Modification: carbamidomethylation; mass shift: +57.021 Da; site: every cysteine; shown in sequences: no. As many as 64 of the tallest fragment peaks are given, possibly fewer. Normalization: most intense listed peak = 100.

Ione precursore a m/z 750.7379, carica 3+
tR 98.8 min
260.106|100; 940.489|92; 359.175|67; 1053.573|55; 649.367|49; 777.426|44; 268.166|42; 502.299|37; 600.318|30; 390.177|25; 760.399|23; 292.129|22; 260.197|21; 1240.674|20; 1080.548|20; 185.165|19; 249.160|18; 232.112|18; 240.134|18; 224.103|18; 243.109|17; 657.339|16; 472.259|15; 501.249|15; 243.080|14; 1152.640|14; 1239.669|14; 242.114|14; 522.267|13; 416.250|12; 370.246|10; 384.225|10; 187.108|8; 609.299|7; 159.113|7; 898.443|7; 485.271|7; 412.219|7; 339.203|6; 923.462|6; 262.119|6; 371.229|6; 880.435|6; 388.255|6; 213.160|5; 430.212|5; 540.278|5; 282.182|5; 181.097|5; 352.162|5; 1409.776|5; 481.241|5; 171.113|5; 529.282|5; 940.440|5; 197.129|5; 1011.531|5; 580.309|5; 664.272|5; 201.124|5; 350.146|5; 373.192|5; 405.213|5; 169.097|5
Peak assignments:
159.113  internal SV-CO
169.097  internal SV-H2O
171.113  internal IG
185.165  internal VI-CO
187.108  internal SV
201.124  internal LS
213.160  internal VI
224.103  internal GPS-H2O
232.112  a2
242.114  internal GPS
243.109  internal NQ
260.106  b2
260.197  y2
262.119  internal FN
292.129  internal YQ
359.175  b3
370.246  y3-H2O
371.229  y3-NH3
373.192  internal CVI
388.255  y3
390.177  internal QFN
405.213  internal LYQ
430.212  internal CVIG
472.259  b4
485.271  y4-NH3
502.299  y4
529.282  b5
600.318  b6
649.367  y5
657.339  b7
760.399  y6-NH3
777.426  y6
880.435  b10-H2O
898.443  b10
923.462  y7-NH3
940.489  y7
1011.531  b11
1053.573  y8
1080.548  b12-H2O
1152.640  y9
1239.669  y10
1240.674  y10 isotope
1409.776  y12
Putative peptide: VCVIGAGPSGLSVLYQFNQLK (confidence 99%)
Formula: C102H164N26O29S | Calculated monoisotopic mass: 2249.1878 Da | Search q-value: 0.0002 | Measured neutral mass: 2249.192 Da | Order not fixed by the main ion series: V1-C2, P8-S9, L20-K21

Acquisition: Digestion was done with trypsin. Run on Q Exactive.